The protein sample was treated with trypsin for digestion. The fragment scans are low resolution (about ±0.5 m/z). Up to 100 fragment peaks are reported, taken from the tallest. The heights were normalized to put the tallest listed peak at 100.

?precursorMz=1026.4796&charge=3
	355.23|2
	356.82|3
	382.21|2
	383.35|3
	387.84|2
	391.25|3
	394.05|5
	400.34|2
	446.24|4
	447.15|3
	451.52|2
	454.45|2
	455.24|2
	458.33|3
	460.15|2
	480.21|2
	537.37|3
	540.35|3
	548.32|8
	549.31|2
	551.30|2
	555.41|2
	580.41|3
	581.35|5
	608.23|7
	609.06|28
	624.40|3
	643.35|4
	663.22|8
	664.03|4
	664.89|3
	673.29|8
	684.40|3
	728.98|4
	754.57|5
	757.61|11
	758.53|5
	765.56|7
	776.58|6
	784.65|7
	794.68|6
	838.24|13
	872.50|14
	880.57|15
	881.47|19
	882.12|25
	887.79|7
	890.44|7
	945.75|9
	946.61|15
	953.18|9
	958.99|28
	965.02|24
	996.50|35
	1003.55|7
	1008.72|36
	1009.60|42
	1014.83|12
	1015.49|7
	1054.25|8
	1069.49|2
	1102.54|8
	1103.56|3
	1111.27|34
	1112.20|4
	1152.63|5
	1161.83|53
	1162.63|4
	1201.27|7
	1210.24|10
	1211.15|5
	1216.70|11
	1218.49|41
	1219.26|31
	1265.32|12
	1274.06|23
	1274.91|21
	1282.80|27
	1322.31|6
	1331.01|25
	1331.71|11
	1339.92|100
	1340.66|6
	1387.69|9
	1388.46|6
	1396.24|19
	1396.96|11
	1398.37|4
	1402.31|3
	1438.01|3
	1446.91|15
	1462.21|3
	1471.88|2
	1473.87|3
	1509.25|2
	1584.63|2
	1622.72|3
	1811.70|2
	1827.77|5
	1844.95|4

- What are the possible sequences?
  ANTLNQNTNDTESSNQEPSLQQDK[Label:13C(6)15N(2)]EQK[Label:13C(6)15N(2)], probability 99%

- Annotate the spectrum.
  548.32: y4+
663.22: y5+
1216.70: y10+
609.06: y10++
1473.87: y12+
838.24: y14++
881.47: y15++
945.75: y16++
996.50: y17++
1054.25: y18++
1111.27: y19++
1161.83: y20++
1218.49: y21++
1282.80: y22++
1339.92: y23++
1396.24: y24++
1446.91: y25++
965.02: y25+++
400.34: b4+
1265.32: b23++
1398.37: b25++
1462.21: b26++
872.50: y15-H2O++
958.99: y25-H2O+++
382.21: b4-H2O+
624.40: b6-H2O+
1069.49: b10-NH3+
1274.06: y22-NH3++ or y22-H2O++
1331.01: y23-H2O++ or y23-NH3++
549.31: y4+ isotope
664.03: y5+ isotope

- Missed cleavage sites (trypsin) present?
  None present.

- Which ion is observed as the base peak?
  The signal at m/z 1339.92 corresponds to y23++, namely the last 23 residues (NQNTNDTESSNQEPSLQQDKEQK), charge 2+.

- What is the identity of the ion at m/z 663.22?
  m/z: 663.22 | Ion: y5+ | Description: the last 5 residues (DKEQK), charge 1+

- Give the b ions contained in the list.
  b4, b23, b25 and b26.